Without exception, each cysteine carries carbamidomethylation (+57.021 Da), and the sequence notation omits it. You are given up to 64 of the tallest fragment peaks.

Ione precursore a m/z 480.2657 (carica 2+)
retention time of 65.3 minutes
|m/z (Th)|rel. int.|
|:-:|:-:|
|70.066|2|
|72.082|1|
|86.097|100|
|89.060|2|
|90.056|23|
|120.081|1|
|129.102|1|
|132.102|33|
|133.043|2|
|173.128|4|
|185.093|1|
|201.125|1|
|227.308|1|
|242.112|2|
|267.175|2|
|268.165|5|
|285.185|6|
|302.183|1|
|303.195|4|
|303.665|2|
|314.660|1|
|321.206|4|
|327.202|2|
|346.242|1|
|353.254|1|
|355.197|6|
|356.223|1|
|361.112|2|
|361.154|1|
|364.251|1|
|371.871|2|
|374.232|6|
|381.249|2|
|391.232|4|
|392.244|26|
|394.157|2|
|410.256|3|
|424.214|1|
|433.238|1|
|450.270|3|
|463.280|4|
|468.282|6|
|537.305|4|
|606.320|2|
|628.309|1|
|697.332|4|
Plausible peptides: {"SPGLLCSLL": "99%"}
Mods: only the fixed ones
Theoretical neutral mass: 958.5158 Da
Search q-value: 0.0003
Peaks accounted for:
- 132.102: y(1) +L
- 185.093: b(2) +SP
- 242.112: b(3) +G
- 355.197: b(4) +L
- 468.282: b(5) +L
- 628.309: b(6) +C
- 450.270: b(5)-H2O
- 697.332: b(7)-H2O
- 327.202: a(4)
- 173.128: int SL-CO
- 201.125: int SL
- 268.165: int PGL
- 361.154: int LCS
- 381.249: int PGLL
- 70.066: imm(P)
- 86.097: imm(L/I)
- 133.043: imm(C(cam))

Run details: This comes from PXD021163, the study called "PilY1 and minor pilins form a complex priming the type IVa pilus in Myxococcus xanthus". This one is from Myxococcus xanthus DK 1622. Sample conditions: strain: DK1622 derivative. Proteolysis was carried out with trypsin. Run on Q Exactive.